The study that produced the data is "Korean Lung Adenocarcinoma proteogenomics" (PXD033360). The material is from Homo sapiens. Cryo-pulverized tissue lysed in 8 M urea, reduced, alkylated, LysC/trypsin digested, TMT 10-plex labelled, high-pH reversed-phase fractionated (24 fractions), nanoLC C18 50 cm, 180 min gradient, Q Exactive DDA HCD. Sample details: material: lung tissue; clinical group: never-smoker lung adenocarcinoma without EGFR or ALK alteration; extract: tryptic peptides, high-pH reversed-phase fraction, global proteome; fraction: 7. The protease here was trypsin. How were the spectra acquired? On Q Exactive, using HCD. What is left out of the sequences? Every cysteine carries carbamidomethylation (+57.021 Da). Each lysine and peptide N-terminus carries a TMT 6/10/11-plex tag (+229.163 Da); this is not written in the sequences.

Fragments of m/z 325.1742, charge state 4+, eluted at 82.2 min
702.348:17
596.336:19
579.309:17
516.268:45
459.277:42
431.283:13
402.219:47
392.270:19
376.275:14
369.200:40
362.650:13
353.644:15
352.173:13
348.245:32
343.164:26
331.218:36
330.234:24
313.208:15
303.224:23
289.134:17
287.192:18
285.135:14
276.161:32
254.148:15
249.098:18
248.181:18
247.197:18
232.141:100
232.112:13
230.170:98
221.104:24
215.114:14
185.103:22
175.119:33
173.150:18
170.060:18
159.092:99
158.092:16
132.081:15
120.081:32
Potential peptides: {"TQHWFHGR": "99%"}
Mods: only the fixed ones
Monoisotopic mass: 1296.6679 Da
Matched intensity: 64%
Cleavages seen: 7 of 7
From protein: Growth factor receptor-bound protein 10 (GRB10, Q13322)
Organism: Homo sapiens
Fragment matches:
702.348:17 "y5"
596.336:19 "b3"
579.309:17 "b3-NH3"
516.268:45 "y4"
459.277:42 "b2"
431.283:13 "a2"
402.219:47 "unassigned"
392.270:19 "unassigned"
376.275:14 "unassigned"
369.200:40 "y3"
362.650:13 "unassigned"
353.644:15 "unassigned"
352.173:13 "y3-NH3"
348.245:32 "unassigned"
343.164:26 "y5-NH3^2"
331.218:36 "b1"
330.234:24 "unassigned"
313.208:15 "unassigned"
303.224:23 "a1"
289.134:17 "unassigned"
287.192:18 "unassigned"
285.135:14 "int. FH"
276.161:32 "unassigned"
254.148:15 "unassigned"
249.098:18 "unassigned"
248.181:18 "unassigned"
247.197:18 "unassigned"
232.141:100 "y2"
232.112:13 "unassigned"
230.170:98 "tag ion"
221.104:24 "unassigned"
215.114:14 "y2-NH3"
185.103:22 "y3^2"
175.119:33 "y1"
173.150:18 "unassigned"
170.060:18 "unassigned"
159.092:99 "immonium W"
158.092:16 "y1-NH3"
132.081:15 "unassigned"
120.081:32 "immonium F"